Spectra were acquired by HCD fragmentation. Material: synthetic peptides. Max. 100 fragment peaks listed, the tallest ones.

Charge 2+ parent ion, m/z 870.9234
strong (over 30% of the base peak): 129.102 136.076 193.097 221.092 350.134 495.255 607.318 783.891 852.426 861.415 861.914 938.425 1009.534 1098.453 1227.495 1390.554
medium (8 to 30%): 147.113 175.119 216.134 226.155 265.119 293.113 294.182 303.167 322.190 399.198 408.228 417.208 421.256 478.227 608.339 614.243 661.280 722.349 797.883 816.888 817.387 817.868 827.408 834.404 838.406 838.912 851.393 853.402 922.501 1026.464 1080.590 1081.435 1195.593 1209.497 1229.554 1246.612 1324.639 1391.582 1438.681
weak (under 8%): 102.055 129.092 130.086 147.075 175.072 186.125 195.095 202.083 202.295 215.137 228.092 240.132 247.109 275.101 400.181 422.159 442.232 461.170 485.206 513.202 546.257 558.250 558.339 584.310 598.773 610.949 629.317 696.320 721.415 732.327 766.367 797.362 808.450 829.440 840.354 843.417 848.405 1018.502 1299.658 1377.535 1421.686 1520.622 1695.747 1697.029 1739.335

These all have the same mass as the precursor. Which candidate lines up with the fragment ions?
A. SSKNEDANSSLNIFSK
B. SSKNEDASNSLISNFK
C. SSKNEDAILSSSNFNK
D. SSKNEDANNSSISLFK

SSKNEDASNSLISNFK, candidate B.

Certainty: 99%
Marked peaks: 102.055 imm(E), 129.102 y1-H2O, 130.086 y1-NH3, 147.075 a2, 147.113 y1, 175.072 b2, 294.182 y2, 303.167 b3, 399.198 b4-H2O, 400.181 b4-NH3, 408.228 y3, 417.208 b4, 478.227 y4-NH3, 495.255 y4, 546.257 b5, 558.250 b11-H2O 2+, 608.339 y5, 661.280 b6, 721.415 y6, 732.327 b7, 783.891 y14 2+, 797.883 b15 2+, 808.450 y7, 827.408 y15 2+, 861.914 p-H2O 2+, 922.501 y8, 1009.534 y9, 1195.593 y11, 1229.554 b12-NH3, 1246.612 b12, 1324.639 y12, 1438.681 y13